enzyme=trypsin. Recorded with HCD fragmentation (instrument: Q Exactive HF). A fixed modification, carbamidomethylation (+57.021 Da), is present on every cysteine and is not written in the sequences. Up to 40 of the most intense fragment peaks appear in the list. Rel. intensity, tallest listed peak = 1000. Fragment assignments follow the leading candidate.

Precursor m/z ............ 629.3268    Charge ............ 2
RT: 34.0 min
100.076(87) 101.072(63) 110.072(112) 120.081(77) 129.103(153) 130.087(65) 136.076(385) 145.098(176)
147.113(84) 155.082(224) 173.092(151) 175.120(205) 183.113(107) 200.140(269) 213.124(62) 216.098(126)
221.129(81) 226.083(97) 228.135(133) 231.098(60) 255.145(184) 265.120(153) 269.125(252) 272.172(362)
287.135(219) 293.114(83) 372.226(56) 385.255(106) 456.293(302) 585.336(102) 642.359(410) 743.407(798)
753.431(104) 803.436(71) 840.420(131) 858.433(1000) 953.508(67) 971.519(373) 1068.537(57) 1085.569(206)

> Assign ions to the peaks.
  175.12 y1 +R
  272.17 y2 +P
  385.26 y3 +L
  456.29 y4 +A
  585.34 y5 +E
  642.36 y6 +G
  743.41 y7 +T
  858.43 y8 +D
  971.52 y9 +L
  1085.57 y10 +N
  173.09 b2 +AT
  287.14 b3 +N
  255.15 y2-NH3
  840.42 y8-H2O
  953.51 y9-H2O
  1068.54 y10-NH3
  155.08 b2-H2O
  269.13 b3-H2O
  145.10 a2
  200.14 internal NL-CO
  216.10 internal TN
  228.14 internal NL

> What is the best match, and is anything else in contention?
ATNLDTGEALPR, very high, 99%

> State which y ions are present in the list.
y1, y2, y3, y4, y5, y6, y7, y8, y9 and y10.

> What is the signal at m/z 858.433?
The identity of the m/z 858.433 peak is y8: the last 8 residues (DTGEALPR), charge 1+.

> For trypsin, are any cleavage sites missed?
Zero missed sites.

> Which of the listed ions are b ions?
b2 and b3.